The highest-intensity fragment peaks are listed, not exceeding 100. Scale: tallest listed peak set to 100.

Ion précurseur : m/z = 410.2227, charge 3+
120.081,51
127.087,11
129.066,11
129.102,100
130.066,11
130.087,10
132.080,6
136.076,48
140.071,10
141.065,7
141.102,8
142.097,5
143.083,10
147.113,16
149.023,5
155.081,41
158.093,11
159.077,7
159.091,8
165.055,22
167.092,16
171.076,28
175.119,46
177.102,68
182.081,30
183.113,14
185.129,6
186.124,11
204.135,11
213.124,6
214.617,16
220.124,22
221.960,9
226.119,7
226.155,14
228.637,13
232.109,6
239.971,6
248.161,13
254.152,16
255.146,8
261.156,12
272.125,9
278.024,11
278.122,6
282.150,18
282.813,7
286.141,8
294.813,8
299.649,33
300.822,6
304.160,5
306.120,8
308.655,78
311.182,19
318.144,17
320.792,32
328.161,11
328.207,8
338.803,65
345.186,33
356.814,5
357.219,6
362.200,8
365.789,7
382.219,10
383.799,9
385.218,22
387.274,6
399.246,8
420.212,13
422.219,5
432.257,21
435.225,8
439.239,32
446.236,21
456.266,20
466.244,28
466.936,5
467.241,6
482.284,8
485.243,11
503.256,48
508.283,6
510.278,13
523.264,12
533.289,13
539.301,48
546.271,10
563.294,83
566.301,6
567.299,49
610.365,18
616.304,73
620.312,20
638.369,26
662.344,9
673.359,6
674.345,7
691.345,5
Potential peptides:
  [+57.0215]-RPQQVPGYAR (possible)
Measured neutral mass: 1227.646 Da
Peak annotations:
mz,ion
136.076,immonium Y
158.093,y1-17
175.119,y1
220.124,b3^2
254.152,int(VPG)
282.150,y5^2
311.182,b2
318.144,int(PGY)
382.219,b6^2
422.219,b3-17
439.239,b3
466.244,y4
539.301,a4
546.271,y5-17
563.294,y5
567.299,b4

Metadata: The digest was prepared with trypsin. MS instrument: Q Exactive HF | fragmentation: HCD.